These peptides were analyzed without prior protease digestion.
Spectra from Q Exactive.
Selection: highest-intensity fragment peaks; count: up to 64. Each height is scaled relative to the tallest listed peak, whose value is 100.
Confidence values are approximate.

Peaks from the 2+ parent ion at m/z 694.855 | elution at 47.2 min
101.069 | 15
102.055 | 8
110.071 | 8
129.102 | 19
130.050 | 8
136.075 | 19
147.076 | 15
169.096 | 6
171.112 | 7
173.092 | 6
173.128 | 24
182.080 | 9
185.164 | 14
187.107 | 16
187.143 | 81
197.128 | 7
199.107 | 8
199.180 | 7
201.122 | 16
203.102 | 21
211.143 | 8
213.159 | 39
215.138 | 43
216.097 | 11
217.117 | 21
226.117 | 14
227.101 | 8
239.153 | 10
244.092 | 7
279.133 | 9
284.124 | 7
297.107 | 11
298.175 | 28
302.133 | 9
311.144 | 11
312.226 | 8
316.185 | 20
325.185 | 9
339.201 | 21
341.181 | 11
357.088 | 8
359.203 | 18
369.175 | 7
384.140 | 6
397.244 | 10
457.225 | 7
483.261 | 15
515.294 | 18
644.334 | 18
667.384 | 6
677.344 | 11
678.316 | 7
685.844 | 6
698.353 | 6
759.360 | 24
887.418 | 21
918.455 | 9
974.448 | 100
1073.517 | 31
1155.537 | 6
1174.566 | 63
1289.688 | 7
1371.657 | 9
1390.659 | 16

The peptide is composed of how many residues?
A total of 13 residues.

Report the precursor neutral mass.
The m/z less the proton mass (1.00728), all multiplied by 2, is 1387.695 Da.

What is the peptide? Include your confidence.
TITVSQDEGVRPS
Confidence: secure, 99%

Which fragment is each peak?
101.069: imm. Q, 102.055: imm. E, 169.096: internal VS-H2O, 173.128: internal TV-CO, 187.107: internal VS, 187.143: a2, 197.128: b2-H2O, 201.122: internal TV, 203.102: y2, 215.138: b2, 216.097: internal SQ, 244.092: internal QD, 298.175: b3-H2O, 316.185: b3, 359.203: y3, 397.244: b4-H2O, 515.294: y5, 644.334: y6, 685.844: parent-H2O 2+, 759.360: y7, 887.418: y8, 974.448: y9, 1073.517: y10, 1174.566: y11

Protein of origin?
3-ketoacyl-CoA thiolase A, peroxisomal (Acaa1a, Q921H8), residues 239 to 251; number of other genes with the same peptide: 1.

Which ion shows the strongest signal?
The ion y9 gives the peak at m/z 974.448; it corresponds to the last 9 residues (SQDEGVRPS), charge 1+.